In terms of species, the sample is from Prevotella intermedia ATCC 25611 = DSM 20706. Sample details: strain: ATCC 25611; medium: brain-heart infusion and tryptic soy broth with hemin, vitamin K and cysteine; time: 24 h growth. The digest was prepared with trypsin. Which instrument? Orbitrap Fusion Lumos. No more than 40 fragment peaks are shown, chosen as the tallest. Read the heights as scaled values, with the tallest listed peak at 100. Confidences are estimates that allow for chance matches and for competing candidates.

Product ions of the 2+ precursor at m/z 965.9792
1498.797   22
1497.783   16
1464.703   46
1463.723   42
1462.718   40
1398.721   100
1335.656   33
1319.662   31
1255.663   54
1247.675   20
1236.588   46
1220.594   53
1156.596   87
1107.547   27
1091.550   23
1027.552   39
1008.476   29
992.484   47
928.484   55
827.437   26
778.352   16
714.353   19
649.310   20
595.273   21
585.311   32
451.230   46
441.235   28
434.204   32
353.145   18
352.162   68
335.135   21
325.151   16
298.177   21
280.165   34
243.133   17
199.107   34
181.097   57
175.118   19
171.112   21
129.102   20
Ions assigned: y1 = 175.12; y6 = 649.31; y7 = 778.35; y9 = 992.48; y10 = 1091.55; y11 = 1220.59; y12 = 1319.66; y13 = 1462.72; y6-CH4SO = 585.31; y7-CH4SO = 714.35; y8-CH4SO = 827.44; y9-CH4SO = 928.48; y10-CH4SO = 1027.55; y11-CH4SO = 1156.60; y12-CH4SO = 1255.66; y13-CH4SO = 1398.72; y14-CH4SO = 1497.78; b4-H2O = 352.16; b4-NH3 = 353.15; b5-H2O = 451.23; b6-NH3 = 595.27; PTV-H2O internal = 280.17; PTV internal = 298.18; PTVE(+14.02) internal = 441.24; y13 13C = 1463.72; y14-CH4SO 13C = 1498.80
Best hit: GNPTVE(+14.02)VEVTLENGVM(+15.99)GR - 0.40
Neutral mass: 1929.944 Da